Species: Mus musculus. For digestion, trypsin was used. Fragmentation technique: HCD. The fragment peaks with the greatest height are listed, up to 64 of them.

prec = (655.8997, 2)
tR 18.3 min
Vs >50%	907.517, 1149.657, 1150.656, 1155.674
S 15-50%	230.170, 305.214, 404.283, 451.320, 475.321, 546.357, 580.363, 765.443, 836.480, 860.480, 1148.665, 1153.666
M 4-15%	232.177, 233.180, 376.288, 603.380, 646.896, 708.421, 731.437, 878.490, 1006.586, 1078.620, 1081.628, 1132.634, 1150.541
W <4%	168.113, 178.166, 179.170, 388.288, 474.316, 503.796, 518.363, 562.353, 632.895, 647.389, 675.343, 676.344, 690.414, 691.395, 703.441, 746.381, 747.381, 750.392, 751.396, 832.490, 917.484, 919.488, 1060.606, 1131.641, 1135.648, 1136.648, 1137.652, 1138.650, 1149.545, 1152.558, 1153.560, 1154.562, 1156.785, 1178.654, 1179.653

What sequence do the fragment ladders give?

The precursor at m/z 655.8997, charge 2+, has a neutral mass of 1309.785 Da.

y series | from C-terminus | start H2O + H+ (19.018):
y1 451.320: +432.302 = K(+304.21)
y2 580.363: +129.043 = E
y3 708.421: +128.058 = Q
y4 765.443: +57.022 = G
y5 836.480: +71.037 = A
y6 907.517: +71.037 = A
Last y -> MH+ (whole peptide): 403.28 = V with the terminal +304.21

From a start of one proton (1.007), the b ions read from the N-terminal end:
b1 404.283: +403.276 = V with the terminal +304.21
b2 475.321: +71.038 = A
b3 546.357: +71.036 = A
b4 603.380: +57.023 = G
b5 731.437: +128.057 = Q
b6 860.480: +129.043 = E
Taking water and the last b ion from MH+ leaves 432.30 = K(+304.21)

Assigned peptide [TMTpro]-VAAGQEK[TMTpro], theoretical mass 1309.785 Da.

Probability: 0.99
Peak identities:
ion	m/z
y1	451.320
y2	580.363
y3	708.421
y4	765.443
y5	836.480
y6	907.517
b1	404.283
b2	475.321
b3	546.357
b4	603.380
b5	731.437
b6	860.480
y2-H2O	562.353
y3-H2O	690.414
y3-NH3	691.395
a1	376.288
a3	518.363
a5	703.441
a6	832.490
parent-H2O(2+)	646.896
parent-NH3(2+)	647.389
tag ion	305.214